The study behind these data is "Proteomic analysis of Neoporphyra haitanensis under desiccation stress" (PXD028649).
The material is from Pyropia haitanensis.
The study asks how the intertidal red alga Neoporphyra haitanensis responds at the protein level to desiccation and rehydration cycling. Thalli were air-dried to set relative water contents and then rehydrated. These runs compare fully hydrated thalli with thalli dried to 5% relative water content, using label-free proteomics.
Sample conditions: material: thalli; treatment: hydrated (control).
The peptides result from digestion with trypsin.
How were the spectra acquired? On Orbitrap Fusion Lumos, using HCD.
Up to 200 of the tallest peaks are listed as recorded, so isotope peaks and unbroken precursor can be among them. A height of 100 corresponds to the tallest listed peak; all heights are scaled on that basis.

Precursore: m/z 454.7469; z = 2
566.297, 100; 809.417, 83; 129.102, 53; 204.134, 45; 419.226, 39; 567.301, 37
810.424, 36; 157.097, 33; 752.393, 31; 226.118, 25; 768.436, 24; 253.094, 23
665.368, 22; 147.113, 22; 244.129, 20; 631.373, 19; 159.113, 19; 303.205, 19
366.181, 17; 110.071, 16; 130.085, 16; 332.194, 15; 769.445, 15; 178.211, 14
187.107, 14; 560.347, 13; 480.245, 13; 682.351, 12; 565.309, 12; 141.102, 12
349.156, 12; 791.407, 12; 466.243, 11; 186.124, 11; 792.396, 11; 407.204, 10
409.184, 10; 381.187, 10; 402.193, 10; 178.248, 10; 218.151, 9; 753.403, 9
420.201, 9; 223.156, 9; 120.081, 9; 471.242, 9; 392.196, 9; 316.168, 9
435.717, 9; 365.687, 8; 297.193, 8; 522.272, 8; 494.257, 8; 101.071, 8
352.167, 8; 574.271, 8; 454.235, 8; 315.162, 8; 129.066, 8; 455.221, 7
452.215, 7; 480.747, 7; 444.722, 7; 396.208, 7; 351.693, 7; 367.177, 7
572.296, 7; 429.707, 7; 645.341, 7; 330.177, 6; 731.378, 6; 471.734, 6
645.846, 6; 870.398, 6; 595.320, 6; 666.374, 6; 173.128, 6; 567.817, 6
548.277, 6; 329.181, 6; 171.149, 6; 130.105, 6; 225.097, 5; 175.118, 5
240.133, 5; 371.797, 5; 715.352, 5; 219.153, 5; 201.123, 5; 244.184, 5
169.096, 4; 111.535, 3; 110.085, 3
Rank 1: VGSVFSNAK
Confidence: 0.99
Molecular formula: C40H65N11O13 | Calculated mass: 907.4763 Da | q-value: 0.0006 | From protein: Uncharacterized protein (I4F81_008190, A0ACC3C6P9) | Location: 26-34 | Measured neutral mass: 907.479 Da | Order not shown by the fragments: none
Peak assignments: [(120.081, "F immonium"), (129.102, "a2"), (130.085, "y1-NH3"), (130.105, "a2 M+1"), (147.113, "y1"), (157.097, "b2"), (159.113, "int SV-CO"), (169.096, "int SV-H2O"), (187.107, "int SV"), (201.123, "y2-NH3"), (218.151, "y2"), (226.118, "b3-H2O"), (244.129, "b3"), (315.162, "y3-NH3"), (332.194, "y3"), (396.208, "y8-H2O++"), (402.193, "y4-NH3"), (419.226, "y4"), (548.277, "y5-H2O"), (566.297, "y5"), (567.301, "y5 M+1"), (665.368, "y6"), (666.374, "y6 M+1"), (752.393, "y7"), (753.403, "y7 M+1"), (791.407, "y8-H2O"), (792.396, "y8-NH3"), (809.417, "y8"), (810.424, "y8 M+1")]